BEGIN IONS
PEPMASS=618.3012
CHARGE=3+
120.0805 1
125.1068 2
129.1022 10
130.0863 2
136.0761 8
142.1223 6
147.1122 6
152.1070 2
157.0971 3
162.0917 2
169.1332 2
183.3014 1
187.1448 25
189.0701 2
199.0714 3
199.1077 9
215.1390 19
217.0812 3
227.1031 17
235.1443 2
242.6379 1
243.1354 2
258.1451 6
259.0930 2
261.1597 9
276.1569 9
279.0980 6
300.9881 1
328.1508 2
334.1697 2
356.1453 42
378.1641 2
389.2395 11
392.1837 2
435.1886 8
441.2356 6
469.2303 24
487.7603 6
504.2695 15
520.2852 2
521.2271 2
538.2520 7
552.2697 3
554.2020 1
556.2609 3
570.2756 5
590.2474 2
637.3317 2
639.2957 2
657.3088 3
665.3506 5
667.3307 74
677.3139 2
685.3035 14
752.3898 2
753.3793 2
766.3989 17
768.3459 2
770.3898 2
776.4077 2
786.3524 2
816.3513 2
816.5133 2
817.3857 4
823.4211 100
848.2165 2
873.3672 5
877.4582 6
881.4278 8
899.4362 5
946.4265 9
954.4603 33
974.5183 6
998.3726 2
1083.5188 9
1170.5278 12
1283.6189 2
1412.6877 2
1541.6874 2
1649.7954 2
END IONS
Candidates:
#1 ITPEELSEMGVYDIEK (confidence 0.50)
#2 LTPEELSEMGVYDIEK (confidence 0.50)
Peaks accounted for (first sequence): 129.1022 = y1-H2O, 130.0863 = y1-NH3, 136.0761 = Y immonium, 147.1122 = y1, 157.0971 = internal-GV, 187.1448 = a2, 189.0701 = internal-MG, 199.0714 = internal-SE-H2O, 199.1077 = internal-TP, 215.1390 = b2, 217.0812 = internal-SE, 227.1031 = internal-PE, 243.1354 = internal-EL, 258.1451 = y2-H2O, 259.0930 = internal-EE, 276.1569 = y2, 279.0980 = internal-YD, 328.1508 = internal-TPE, 334.1697 = y5^2+, 356.1453 = internal-PEE, 378.1641 = internal-VYD, 389.2395 = y3, 392.1837 = internal-YDI, 435.1886 = internal-GVYD, 441.2356 = b4, 469.2303 = internal-PEEL, 504.2695 = y4, 521.2271 = internal-YDIE, 552.2697 = b5-H2O, 556.2609 = internal-PEELS, 570.2756 = b5, 665.3506 = b6-H2O, 667.3307 = y5, 685.3035 = internal-PEELSE, 752.3898 = b7-H2O, 766.3989 = y6, 770.3898 = b7, 823.4211 = y7, 881.4278 = b8-H2O, 899.4362 = b8, 954.4603 = y8, 1083.5188 = y9, 1170.5278 = y10, 1283.6189 = y11, 1412.6877 = y12, 1541.6874 = y13

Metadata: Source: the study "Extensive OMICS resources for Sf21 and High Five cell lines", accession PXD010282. The study's record names Spodoptera frugiperda and Trichoplusia ni. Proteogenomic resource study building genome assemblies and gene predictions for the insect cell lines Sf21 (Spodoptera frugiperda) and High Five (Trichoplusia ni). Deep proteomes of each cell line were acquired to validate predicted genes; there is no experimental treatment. Sample details: strain: High Five; material: cells; extract: tryptic peptides, high pH reversed-phase prefractionated; method: MaxQuant Andromeda peak list, HCD FTMS. Digestion enzyme: trypsin. Peaks come from MaxQuant's processed lists, in which most multiply charged fragments are given as 1+.